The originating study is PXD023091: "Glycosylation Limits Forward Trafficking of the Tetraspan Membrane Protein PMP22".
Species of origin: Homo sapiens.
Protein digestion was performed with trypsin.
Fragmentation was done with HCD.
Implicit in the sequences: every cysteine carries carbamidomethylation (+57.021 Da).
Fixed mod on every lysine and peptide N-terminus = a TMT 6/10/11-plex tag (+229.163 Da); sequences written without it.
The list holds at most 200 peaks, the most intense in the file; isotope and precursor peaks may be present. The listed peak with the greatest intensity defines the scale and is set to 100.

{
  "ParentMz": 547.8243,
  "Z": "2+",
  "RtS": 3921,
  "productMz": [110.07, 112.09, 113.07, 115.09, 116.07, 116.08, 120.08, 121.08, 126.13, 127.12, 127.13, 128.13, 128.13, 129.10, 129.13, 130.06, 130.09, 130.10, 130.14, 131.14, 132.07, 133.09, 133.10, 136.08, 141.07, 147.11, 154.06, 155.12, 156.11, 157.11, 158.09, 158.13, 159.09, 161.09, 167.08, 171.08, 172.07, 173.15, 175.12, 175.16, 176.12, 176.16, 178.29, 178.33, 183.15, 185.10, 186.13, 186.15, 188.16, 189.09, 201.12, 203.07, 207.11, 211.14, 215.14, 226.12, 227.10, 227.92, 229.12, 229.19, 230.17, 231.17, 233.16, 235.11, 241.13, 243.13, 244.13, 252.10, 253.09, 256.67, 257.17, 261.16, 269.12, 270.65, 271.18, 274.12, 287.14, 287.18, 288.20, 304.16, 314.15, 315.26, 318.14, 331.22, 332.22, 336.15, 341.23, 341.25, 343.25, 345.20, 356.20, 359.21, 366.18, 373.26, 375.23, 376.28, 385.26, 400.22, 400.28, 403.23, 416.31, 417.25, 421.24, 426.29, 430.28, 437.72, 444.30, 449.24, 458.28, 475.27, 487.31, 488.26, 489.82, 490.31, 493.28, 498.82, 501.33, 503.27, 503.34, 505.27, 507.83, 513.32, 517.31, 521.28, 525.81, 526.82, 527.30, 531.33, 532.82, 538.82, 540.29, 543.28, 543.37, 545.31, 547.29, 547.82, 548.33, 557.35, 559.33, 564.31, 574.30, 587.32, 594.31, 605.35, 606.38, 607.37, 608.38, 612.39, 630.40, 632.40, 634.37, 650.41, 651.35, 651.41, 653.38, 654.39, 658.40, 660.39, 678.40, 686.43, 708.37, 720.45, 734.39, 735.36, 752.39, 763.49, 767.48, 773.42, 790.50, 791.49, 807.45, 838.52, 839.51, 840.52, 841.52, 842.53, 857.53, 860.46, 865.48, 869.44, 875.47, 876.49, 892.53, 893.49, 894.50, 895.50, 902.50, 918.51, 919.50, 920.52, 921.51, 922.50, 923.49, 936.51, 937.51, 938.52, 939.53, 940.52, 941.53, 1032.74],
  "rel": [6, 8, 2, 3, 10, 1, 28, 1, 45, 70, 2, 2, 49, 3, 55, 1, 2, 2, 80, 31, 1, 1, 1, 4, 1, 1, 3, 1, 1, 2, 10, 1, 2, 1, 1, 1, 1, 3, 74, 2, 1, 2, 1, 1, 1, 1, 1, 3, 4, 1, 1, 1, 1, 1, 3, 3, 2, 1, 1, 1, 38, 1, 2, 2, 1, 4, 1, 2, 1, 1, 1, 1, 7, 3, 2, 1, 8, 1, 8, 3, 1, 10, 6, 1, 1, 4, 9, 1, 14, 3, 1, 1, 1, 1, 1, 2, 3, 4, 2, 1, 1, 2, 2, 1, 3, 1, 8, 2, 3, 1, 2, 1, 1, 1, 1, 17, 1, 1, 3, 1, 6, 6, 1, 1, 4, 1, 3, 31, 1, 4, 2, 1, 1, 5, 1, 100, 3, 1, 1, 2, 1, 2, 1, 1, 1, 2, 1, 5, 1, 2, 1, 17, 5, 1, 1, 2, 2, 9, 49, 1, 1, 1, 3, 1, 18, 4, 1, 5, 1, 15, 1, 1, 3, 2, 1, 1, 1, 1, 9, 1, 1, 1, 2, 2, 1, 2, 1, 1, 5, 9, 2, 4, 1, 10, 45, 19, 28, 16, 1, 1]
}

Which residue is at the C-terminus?
R, arginine.

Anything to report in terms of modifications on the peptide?
None.

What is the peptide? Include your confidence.
- LTSFIER [0.99]

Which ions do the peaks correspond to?
112.09 imm R-NH3
120.08 imm F
121.08 imm F M+1
126.13 reporter ion
127.12 reporter ion
127.13 reporter ion
128.13 reporter ion
128.13 reporter ion
129.13 reporter ion
130.14 reporter ion
131.14 reporter ion
157.11 y1-H2O
158.09 y1-NH3
161.09 int TS-CO
171.08 int TS-H2O
175.12 y1
176.12 y1 M+1
189.09 int TS
207.11 int SF-CO
215.14 int IE-CO
230.17 cleaved tag
231.17 cleaved tag M+1
233.16 int FI-CO
235.11 int SF
243.13 int IE
261.16 int FI
287.14 y2-NH3
304.16 y2
315.26 a1
318.14 int TSF-H2O
336.15 int TSF
343.25 b1
400.22 y3-NH3
416.31 a2
417.25 y3
426.29 b2-H2O
444.30 b2
449.24 int TSFI
503.34 a3
513.32 b3-H2O
531.33 b3
538.82 prec-H2O²⁺
547.82 prec²⁺
548.33 prec²⁺ M+1
564.31 y4
650.41 a4
651.35 y5
651.41 a4 M+1
660.39 b4-H2O
678.40 b4
734.39 y6-H2O
735.36 y6-NH3
752.39 y6
763.49 a5
791.49 b5